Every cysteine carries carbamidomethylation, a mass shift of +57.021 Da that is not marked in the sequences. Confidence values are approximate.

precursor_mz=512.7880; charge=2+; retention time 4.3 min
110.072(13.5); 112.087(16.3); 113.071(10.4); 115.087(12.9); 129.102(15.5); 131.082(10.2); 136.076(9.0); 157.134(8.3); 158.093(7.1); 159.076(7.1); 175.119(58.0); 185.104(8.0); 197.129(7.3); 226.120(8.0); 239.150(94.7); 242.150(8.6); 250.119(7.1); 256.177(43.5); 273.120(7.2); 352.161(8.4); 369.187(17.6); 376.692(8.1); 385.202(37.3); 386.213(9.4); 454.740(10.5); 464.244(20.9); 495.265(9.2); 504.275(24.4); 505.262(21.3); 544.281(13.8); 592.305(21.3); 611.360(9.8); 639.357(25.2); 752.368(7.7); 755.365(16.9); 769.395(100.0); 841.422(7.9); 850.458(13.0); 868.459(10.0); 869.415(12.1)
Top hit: VRPQSAPNR - 0.95
Theoretical neutral mass: 1023.5574 Da
Precursor error: +4.0 ppm
Matched intensity: 69%
Bond coverage: 4 of 8
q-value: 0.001
Source protein: Uncharacterized protein (CHLRE_03g168000v5, A0A2K3DWV8)
Protein positions: 896-904
Species: Chlamydomonas reinhardtii
Precursor neutral mass: 1023.561 Da
Peaks accounted for: [(112.087, "Imm-R-NH3"), (131.082, "int(SA-CO)"), (158.093, "y1-NH3"), (159.076, "int(SA)"), (175.119, "y1"), (226.120, "int(PQ)"), (239.150, "b2-NH3"), (256.177, "b2"), (369.187, "y3-NH3"), (376.692, "y7-NH3²⁺"), (385.202, "y7²⁺"), (386.213, "y3"), (454.740, "y8-NH3²⁺"), (504.275, "prec-NH3²⁺"), (544.281, "y5"), (611.360, "a6"), (639.357, "b6"), (752.368, "y7-NH3"), (769.395, "y7"), (850.458, "b8")]

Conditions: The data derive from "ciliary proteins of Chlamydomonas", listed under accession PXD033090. The sample material stems from Chlamydomonas reinhardtii. Cilia isolated by pH shock deciliation and sucrose gradient; RIPA lysis, acetone precipitation, reduction/alkylation, trypsin digestion in SDC; nano-LC C18 (EASY-nLC1200) on Q Exactive HF-X, DDA top 20 HCD; label-free quantification. Experimental condition: strain: 21gr (CC-1690, mt+); genotype: wild type; material: cilia. Enzyme: trypsin. Which fragmentation method? HCD.